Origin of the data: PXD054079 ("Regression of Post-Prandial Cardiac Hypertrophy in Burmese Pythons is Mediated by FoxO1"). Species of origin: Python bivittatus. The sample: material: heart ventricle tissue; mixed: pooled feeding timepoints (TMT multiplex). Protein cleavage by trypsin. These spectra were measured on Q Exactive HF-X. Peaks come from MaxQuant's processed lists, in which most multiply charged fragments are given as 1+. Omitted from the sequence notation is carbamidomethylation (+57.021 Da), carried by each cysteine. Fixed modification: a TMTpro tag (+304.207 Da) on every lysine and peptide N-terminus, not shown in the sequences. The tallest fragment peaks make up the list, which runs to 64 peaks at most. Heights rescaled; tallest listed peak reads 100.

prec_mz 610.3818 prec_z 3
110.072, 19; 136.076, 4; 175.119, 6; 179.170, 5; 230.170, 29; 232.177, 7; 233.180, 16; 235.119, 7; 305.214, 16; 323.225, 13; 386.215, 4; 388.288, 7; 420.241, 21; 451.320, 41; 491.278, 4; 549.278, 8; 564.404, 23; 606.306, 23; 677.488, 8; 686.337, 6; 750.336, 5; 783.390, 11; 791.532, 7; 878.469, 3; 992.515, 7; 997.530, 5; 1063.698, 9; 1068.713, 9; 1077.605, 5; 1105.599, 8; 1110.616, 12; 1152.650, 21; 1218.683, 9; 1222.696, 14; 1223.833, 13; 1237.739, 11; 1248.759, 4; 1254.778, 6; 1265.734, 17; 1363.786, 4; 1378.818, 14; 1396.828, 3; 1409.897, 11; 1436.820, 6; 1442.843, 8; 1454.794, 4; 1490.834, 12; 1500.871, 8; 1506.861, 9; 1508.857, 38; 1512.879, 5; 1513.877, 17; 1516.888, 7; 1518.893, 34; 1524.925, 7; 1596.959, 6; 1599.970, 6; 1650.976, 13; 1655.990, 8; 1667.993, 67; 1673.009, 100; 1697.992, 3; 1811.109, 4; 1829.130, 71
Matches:
1. DADKNIIK 0.99
Modified residues: only the fixed ones
Molecular formula: C63[13C]21H144N14[15N]6O23
Measured neutral mass: 1828.124 Da
Fragment ions: tag ion (305.21); b1 (420.24); y1 (451.32); b2 (491.28); y2 (564.40); b3 (606.31); y3 (677.49); y4 (791.53); b5 (1152.65); y5 (1223.83); a6 (1237.74); b6 (1265.73); b7 (1378.82); y7 (1409.90); precursor (1829.13)